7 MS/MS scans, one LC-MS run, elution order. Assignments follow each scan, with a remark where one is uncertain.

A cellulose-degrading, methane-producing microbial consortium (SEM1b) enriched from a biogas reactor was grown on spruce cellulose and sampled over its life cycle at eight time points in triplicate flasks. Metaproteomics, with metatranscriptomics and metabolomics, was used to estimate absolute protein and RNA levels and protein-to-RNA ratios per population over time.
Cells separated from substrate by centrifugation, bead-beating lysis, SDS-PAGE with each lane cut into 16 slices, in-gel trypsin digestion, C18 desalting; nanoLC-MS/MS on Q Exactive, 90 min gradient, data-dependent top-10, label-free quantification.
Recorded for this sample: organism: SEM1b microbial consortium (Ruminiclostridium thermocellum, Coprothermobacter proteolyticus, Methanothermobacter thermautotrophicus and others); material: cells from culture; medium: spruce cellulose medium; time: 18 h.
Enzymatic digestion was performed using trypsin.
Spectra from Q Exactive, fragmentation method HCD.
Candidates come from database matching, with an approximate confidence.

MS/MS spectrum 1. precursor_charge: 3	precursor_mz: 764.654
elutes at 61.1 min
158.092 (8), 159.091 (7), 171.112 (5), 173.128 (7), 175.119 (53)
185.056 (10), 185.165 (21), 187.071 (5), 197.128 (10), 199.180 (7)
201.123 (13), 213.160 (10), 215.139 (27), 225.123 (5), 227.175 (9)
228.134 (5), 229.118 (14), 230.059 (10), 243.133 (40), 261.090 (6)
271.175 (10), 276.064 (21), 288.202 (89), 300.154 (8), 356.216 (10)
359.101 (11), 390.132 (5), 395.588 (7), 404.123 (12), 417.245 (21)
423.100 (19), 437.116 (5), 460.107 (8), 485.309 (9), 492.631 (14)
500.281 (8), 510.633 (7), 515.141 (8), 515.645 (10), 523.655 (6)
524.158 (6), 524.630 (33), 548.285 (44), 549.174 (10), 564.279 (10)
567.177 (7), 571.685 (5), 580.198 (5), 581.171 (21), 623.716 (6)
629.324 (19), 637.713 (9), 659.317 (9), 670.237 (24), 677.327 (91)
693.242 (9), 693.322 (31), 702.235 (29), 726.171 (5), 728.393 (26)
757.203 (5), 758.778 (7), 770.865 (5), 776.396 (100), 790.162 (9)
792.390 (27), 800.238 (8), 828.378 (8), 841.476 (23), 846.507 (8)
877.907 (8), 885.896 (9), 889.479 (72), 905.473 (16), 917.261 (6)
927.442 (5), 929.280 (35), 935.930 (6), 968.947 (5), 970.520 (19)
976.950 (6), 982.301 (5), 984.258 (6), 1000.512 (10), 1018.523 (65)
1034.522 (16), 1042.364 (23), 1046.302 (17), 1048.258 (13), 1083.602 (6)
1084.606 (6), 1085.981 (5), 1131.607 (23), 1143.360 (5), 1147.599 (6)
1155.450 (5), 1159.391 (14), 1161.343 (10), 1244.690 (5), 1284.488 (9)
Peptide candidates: {"C(+57.02)DM(+15.99)VDDEELLELVEMEIR with a potassium ion in place of a proton (+37.956 Da); the site is not settled": 0.90}
Organism: Acetivibrio thermocellus; Measured neutral mass: 2290.940 Da
What each peak is:
mz,ion
158.09,y1-NH3
175.12,y1
185.17,internal-LV-CO
199.18,internal-LL-CO
201.12,internal-VE-CO
213.16,internal-LV
215.14,internal-EL-CO
225.12,internal-EL-H2O
227.18,internal-LL
229.12,internal-VE
243.13,internal-EL
261.09,internal-EM
271.18,y2-NH3
276.06,b2
288.20,y2
356.22,internal-ELL
359.10,b3-CH4SO
390.13,internal-EME
417.25,y3
423.10,b3
548.29,y4
659.32,y5-H2O
677.33,y5
770.87,y12++
776.40,y6
828.38,y13++
885.90,y14++
889.48,y7
984.26,b8-CH4SO
1000.51,y8-H2O
1018.52,y8
1048.26,b8
1131.61,y9
1161.34,b9
1244.69,y10

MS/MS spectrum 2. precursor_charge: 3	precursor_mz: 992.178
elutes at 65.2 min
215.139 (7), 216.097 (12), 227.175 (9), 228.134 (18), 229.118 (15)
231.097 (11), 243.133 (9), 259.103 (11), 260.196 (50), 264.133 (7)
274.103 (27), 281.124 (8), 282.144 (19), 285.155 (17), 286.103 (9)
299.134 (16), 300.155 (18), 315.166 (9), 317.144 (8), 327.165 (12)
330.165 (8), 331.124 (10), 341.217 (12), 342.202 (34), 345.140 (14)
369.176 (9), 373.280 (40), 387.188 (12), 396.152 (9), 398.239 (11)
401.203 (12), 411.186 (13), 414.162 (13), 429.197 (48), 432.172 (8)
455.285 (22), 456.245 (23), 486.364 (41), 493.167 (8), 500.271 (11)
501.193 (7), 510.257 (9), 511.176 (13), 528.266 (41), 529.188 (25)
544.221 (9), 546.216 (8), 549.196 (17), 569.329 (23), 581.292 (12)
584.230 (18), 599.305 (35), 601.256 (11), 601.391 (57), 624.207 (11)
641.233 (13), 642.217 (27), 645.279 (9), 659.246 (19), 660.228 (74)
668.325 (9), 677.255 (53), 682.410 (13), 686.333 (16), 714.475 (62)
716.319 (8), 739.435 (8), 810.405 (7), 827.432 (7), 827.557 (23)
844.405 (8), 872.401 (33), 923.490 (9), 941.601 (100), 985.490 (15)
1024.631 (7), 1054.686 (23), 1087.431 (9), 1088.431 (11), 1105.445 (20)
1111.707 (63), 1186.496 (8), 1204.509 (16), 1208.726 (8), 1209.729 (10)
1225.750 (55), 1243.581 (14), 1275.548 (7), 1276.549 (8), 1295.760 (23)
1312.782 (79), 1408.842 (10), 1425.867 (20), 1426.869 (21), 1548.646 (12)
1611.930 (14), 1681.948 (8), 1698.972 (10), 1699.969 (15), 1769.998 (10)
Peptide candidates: {"GASTDNMPTTEVASGELSNGINIIDLLLK at M+1": 0.99}
PTMs: none; Molecular formula: C126H213N33O47S; Organism: Acetivibrio thermocellus; Measured neutral mass: 2973.512 Da (M+1 peak)
What each peak is:
mz,ion
215.14,internal-EL-CO
216.10,b3
227.18,internal-II
228.13,internal-IN
229.12,internal-EV
231.10,internal-TE
243.13,internal-EL
259.10,internal-SNG
260.20,y2
274.10,internal-SGE
282.14,internal-PTT-H2O
285.16,internal-NGI
299.13,b4-H2O
300.16,internal-PTT
315.17,internal-LSN
317.14,b4
330.17,internal-TEV
331.12,internal-TDN
341.22,internal-INI
342.20,internal-IID
345.14,internal-ASGE
373.28,y3
387.19,internal-EVAS
398.24,internal-GINI
401.20,internal-TEVA
414.16,b5-H2O
429.20,internal-PTTE
432.17,b5
455.29,internal-IIDL
456.25,internal-NIID
486.36,y4
528.27,internal-PTTEV
529.19,b6-NH3
546.22,b6
599.31,internal-PTTEVA
601.39,y5
659.25,b7-H2O
660.23,b7-NH3
677.26,b7
714.48,y6
827.56,y7
941.60,y8
1054.69,y9
1087.43,b11-H2O
1088.43,b11-H2O 13C
1105.45,b11
1111.71,y10
1186.50,b12-H2O
1204.51,b12
1208.73,y11-NH3
1209.73,y11-NH3 13C
1225.75,y11
1275.55,b13
1276.55,b13 13C
1295.76,y12-NH3
1312.78,y12
1408.84,y13-NH3
1425.87,y13
1426.87,y13 13C
1548.65,b16
1611.93,y15
1681.95,y16-NH3
1698.97,y16
1699.97,y16 13C
1770.00,y17

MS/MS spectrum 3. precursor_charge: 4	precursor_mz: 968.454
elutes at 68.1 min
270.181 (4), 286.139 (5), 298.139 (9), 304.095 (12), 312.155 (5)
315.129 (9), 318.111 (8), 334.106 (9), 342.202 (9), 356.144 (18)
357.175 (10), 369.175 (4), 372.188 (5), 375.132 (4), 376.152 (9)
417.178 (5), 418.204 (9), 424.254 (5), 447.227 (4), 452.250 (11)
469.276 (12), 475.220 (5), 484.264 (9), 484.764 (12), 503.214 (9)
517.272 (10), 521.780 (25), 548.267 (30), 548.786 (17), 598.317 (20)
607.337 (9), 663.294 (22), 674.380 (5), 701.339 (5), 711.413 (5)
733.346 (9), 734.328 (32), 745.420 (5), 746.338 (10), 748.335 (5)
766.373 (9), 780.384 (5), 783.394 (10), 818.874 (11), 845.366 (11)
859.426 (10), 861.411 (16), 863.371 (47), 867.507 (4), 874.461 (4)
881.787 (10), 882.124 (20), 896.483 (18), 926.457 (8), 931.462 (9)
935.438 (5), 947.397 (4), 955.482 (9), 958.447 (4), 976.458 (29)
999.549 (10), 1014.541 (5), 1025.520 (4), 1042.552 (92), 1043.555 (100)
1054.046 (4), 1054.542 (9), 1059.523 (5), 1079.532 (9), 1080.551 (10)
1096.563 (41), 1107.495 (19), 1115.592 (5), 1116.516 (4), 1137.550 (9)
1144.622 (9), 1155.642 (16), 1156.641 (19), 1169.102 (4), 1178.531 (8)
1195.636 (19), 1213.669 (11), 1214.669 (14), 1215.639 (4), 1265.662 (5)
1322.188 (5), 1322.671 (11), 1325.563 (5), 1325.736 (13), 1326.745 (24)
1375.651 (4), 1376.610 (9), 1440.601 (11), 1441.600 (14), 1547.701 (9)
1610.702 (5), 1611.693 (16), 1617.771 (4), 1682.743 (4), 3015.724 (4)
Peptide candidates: {"AVANINEALAEVVIGMDAYDQAGIDM(+15.99)AMIEADGTENK at M+2": 0.85, "none of these": 0.15}
PTMs: oxidation on M26; Molecular formula: C162H262N42O61S3; Organism: Coprothermobacter proteolyticus; Measured neutral mass: 3869.787 Da (M+2 peak)
What each peak is:
mz,ion
270.18,internal-VIG
286.14,internal-GID
304.10,internal-GMD
315.13,internal-NEA
318.11,internal-MDA
334.11,internal-DM(+15.99)A
357.18,internal-INE
372.19,y3-H2O
375.13,internal-GMDA
376.15,internal-IDM(+15.99)
417.18,internal-IGMD
452.25,b5-NH3
469.28,b5
548.27,y5
663.29,y6
734.33,y7
766.37,b8-NH3
783.39,b8
845.37,y8-H2O
863.37,y8
896.48,b9
958.45,y9-H2O
976.46,y9
1079.53,b11-NH3
1096.56,b11
1107.50,y10
1178.53,y11
1195.64,b12
1325.56,y12
1440.60,y13
1441.60,y13 13C
1610.70,y15
1611.69,y15 13C

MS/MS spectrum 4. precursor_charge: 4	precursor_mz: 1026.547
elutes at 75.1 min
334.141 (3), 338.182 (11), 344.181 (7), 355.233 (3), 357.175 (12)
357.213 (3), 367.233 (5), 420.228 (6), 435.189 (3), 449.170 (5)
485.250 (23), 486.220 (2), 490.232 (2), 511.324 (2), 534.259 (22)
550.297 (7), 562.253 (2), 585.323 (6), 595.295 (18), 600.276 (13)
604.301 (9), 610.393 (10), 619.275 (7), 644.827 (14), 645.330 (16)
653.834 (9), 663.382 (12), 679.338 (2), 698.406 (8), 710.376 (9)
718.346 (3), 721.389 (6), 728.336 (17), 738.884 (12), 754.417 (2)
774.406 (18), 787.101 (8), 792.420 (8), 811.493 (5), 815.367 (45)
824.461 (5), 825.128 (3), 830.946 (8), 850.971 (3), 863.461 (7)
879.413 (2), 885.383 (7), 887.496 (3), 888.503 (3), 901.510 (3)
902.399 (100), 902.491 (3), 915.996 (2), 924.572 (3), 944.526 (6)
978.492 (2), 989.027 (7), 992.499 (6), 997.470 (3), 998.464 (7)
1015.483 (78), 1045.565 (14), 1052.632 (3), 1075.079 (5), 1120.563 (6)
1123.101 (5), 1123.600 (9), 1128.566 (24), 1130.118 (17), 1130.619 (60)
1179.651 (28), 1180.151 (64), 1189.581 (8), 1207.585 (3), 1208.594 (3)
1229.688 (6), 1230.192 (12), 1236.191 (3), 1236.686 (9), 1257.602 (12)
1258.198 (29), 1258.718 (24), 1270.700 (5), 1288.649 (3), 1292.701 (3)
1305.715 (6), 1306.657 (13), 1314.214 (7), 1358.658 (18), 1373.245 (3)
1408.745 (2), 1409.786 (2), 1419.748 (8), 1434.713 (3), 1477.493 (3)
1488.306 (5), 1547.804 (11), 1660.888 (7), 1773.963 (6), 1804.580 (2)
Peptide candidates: {"IPPQNIEAEQSVLGAILLDKEVLSSVTEIISSQDFYR at M+1": 0.98}
PTMs: none; Molecular formula: C183H297N45O61; Organism: Acetivibrio thermocellus; Measured neutral mass: 4102.159 Da (M+1 peak)
What each peak is:
mz,ion
338.18,y2
344.18,internal-TEI
355.23,internal-LGAI
357.18,internal-NIE
357.21,internal-LDK
485.25,y3
550.30,b5
600.28,y4
663.38,b6
679.34,internal-PPQNIE
728.34,y5
774.41,b7-H2O
792.42,b7
815.37,y6
863.46,b8
902.40,y7
992.50,b9
997.47,y8-H2O
998.46,y8-NH3
1015.48,y8
1120.56,b10
1128.57,y9
1130.12,b21++
1130.62,b21++ 13C
1179.65,b22++
1180.15,b22++ 13C
1189.58,b11-H2O
1207.59,b11
1208.59,b11 13C
1236.19,b23++
1236.69,b23++ 13C
1257.60,y10
1270.70,b24-H2O++
1288.65,b12-H2O
1306.66,b12
1314.21,b25-H2O++
1358.66,y11
1419.75,b13
1547.80,b15
1660.89,b16
1773.96,b17

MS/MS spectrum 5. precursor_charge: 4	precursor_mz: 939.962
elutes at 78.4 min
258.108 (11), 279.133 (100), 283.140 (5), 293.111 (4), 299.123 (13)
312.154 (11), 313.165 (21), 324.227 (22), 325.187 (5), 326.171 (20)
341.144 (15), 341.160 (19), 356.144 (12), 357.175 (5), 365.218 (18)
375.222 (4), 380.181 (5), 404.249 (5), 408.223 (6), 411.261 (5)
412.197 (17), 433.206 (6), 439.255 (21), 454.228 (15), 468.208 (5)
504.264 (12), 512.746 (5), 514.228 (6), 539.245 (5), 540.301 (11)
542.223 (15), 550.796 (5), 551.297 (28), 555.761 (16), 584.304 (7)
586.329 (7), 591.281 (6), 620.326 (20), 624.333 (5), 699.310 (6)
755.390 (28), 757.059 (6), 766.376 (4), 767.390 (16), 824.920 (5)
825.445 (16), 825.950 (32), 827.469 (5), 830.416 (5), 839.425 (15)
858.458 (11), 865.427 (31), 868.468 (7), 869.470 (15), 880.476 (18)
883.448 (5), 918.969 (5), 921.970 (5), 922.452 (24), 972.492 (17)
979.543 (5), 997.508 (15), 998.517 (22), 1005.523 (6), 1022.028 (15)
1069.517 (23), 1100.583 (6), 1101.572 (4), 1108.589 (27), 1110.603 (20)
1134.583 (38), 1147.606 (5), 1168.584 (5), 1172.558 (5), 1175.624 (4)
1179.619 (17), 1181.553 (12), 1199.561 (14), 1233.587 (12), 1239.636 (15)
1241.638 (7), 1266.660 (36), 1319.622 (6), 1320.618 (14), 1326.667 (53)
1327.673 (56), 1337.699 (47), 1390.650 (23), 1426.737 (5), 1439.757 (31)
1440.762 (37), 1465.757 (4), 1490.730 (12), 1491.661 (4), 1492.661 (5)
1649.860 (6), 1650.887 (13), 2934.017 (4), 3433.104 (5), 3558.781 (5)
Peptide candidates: {"QALGDVNTNQSAVLN(+0.98)AQTIAEQVASYFGM(+15.99)TLEDLK": 0.45, "QALGDVNTNQSAVLNAQTIAEQVASYFGM(+15.99)TLEDLK at M+1": 0.20, "QALGDVNTNQSAVLNAQTIAEQ(+0.98)VASYFGM(+15.99)TLEDLK": 0.15, "QALGDVNTNQSAVLNAQ(+0.98)TIAEQVASYFGM(+15.99)TLEDLK": 0.10}
Organism: Coprothermobacter proteolyticus; Measured neutral mass: 3755.819 Da
What each peak is, taking the likeliest candidate:
mz,ion
375.22,y3
468.21,b5-NH3
504.26,y4
584.30,b6
858.46,y8-CH4SO
865.43,y7
922.45,y8
1005.52,y9-CH4SO
1069.52,y9
1168.58,y10-CH4SO
1181.55,b12-H2O
1199.56,b12
1319.62,y11
1390.65,y12

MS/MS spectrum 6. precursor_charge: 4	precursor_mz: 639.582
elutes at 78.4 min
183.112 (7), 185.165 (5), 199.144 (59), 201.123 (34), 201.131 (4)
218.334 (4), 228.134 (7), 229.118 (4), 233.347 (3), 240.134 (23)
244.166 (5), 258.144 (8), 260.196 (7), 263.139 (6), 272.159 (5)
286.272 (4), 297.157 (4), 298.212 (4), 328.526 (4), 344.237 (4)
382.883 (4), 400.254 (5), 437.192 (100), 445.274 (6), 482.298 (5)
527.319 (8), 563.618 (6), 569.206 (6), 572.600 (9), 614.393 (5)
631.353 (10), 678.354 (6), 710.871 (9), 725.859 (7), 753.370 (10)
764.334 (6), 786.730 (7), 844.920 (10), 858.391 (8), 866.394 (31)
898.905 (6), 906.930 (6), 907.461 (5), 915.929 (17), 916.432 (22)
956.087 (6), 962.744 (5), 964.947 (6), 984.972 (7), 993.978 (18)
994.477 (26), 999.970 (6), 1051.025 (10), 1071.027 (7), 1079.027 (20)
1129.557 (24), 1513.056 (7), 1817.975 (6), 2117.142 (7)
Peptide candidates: {"VVVTGLGVVSALGTEIDEFWNAIK with a calcium ion in place of two protons (+37.947 Da); the site is not settled": 0.40, "none of these": 0.60}
Measured neutral mass: 2554.299 Da
What each peak is:
mz,ion
199.14,b2
228.13,internal-GLG
240.13,internal-VTG-H2O
258.14,internal-VTG
260.20,y2
272.16,internal-TGL
298.21,b3
445.27,y4
631.35,y5
866.39,y15++
906.93,y16-H2O++
907.46,y7
915.93,y16++
916.43,y16++ 13C
984.97,y18-H2O++
993.98,y18++
994.48,y18++ 13C
1079.03,y20++
1129.56,y21++

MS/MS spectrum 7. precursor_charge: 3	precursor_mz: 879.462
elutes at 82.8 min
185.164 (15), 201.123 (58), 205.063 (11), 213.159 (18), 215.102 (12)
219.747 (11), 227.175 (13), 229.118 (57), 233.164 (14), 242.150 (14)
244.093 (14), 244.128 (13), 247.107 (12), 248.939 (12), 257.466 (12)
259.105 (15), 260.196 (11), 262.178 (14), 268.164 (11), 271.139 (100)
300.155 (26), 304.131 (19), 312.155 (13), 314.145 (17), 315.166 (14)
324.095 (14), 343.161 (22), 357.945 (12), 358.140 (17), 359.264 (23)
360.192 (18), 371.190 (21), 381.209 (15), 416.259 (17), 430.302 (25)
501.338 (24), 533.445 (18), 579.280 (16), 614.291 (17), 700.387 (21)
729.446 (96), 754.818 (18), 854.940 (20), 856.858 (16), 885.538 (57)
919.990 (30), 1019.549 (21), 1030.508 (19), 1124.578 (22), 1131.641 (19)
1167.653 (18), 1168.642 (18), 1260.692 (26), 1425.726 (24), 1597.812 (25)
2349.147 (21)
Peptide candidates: {"GNVLSGFTVEAGGSVEVM(+15.99)GVVEAAVIK at M+1": 0.90}
PTMs: oxidation on M18; Molecular formula: C115H191N29O39S; Organism: Acetivibrio thermocellus; Measured neutral mass: 2635.364 Da (M+1 peak)
What each peak is:
mz,ion
242.15,internal-AAV
244.13,internal-GSV
260.20,y2
271.14,b3
300.16,internal-VEA
304.13,internal-VM(+15.99)G
359.26,y3
371.19,internal-VEAA
430.30,y4
501.34,y5
729.45,y7
885.54,y9
1131.64,y11
1260.69,y12